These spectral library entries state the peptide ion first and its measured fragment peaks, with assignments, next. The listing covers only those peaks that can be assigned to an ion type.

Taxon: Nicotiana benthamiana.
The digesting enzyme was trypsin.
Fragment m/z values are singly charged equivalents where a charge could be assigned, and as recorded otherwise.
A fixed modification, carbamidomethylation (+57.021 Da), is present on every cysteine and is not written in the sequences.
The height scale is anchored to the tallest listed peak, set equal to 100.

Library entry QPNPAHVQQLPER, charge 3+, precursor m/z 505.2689
101.071:15.5 a1
110.071:21.3 immonium H
175.119:30.2 y1
208.108:10.4 b2-18
209.092:7.0 b2-17
323.135:20.4 b3-17
401.214:50.7 y3
490.239:13.3 b5-18
491.745:6.7 b9-18^2
514.298:14.6 y4
579.307:28.5 y10-17^2
627.298:40.2 b6-18
636.328:100.0 y11-17^2
642.358:25.1 y5
770.415:28.1 y6
855.408:8.5 b8-17
869.485:14.8 y7
983.468:9.6 b9-17
1006.542:27.3 y8
1174.631:49.4 y10
1288.678:14.3 y11
Conf.: secure, 99%

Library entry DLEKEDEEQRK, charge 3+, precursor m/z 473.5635
102.055:22.8 immonium E
129.102:48.4 y1-18
130.086:7.4 y1-17
147.113:13.6 y1
201.123:100.0 a2
216.140:9.1 y3^2
229.119:16.3 b2
271.657:5.6 y4-18^2
280.661:4.7 y4^2
345.184:9.4 y5^2
431.274:8.9 y3
502.213:3.4 EKED internal
560.312:8.7 y4
652.330:7.0 y10^2
730.321:7.1 b6
804.382:8.5 y6
915.416:4.9 y7-18
933.431:16.4 y7
1061.521:34.4 y8
1172.554:82.1 y9-18
1190.565:85.1 y9
1303.650:18.6 y10
Conf.: secure, 99%

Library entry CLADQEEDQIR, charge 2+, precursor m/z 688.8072
101.071:3.8 immonium Q
102.055:3.9 immonium E
133.043:9.0 a1
175.119:19.0 y1
244.092:4.0 DQ internal
246.127:85.6 a2
274.122:34.5 b2
345.159:20.4 b3
416.262:7.0 y3
460.186:5.7 b4
531.288:7.7 y4
660.329:15.5 y5
679.798:5.9 parent-18^2
789.372:22.0 y6
900.407:14.5 y7-17
917.432:25.2 y7
1032.458:46.5 y8
1086.467:3.3 y9-17
1103.494:100.0 y9
1216.580:3.3 y10
Conf.: secure, 99%